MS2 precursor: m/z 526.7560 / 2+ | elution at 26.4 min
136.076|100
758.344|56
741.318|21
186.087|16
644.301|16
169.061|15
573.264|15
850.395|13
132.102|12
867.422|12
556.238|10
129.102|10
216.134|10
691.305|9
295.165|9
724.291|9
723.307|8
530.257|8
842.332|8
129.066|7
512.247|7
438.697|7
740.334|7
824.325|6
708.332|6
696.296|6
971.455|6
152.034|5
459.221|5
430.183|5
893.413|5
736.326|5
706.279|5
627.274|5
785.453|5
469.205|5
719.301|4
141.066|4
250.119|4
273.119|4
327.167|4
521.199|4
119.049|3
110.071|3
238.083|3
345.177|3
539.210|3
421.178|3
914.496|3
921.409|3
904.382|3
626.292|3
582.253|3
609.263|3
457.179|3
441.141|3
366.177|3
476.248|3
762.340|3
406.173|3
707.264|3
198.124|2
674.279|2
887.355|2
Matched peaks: 132.102 is y1 +L; 295.165 is y2 +Y; 867.422 is y7; 186.087 is b2 +GQ; 273.119 is b3 +S; 530.257 is b5 +KE; 644.301 is b6 +N; 758.344 is b7 +N; 921.409 is b8 +Y; 850.395 is y7-NH3; 169.061 is b2-NH3; 512.247 is b5-H2O; 626.292 is b6-H2O; 627.274 is b6-NH3; 740.334 is b7-H2O; 741.318 is b7-NH3; 904.382 is b8-NH3; 893.413 is a8; 198.124 is SK-H2O internal; 216.134 is SK internal; 327.167 is SKE-H2O internal; 345.177 is SKE internal; 459.221 is SKEN internal; 521.199 is ENNY internal; 136.076 is imm. Y
Putative peptide: GQSKENNYL
Assignment confidence: very strong
Other possibilities: -
Modifications: none | Monoisotopic mass: 1051.4934 Da | Precursor mass error: +3.8 ppm | Share of listed intensity explained: 64% | Bonds covered: 6 of 8 | Protein: Nucleolar and spindle-associated protein 1 (NUSAP1, Q9BXS6) | Position in protein: 381-389 | Neutral mass: 1051.497 Da

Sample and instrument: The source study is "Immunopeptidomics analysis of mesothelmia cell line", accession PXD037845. Species of origin: Homo sapiens. Was there a digestion step? No, the peptides were measured without protease treatment. The measurements were made on Orbitrap Fusion.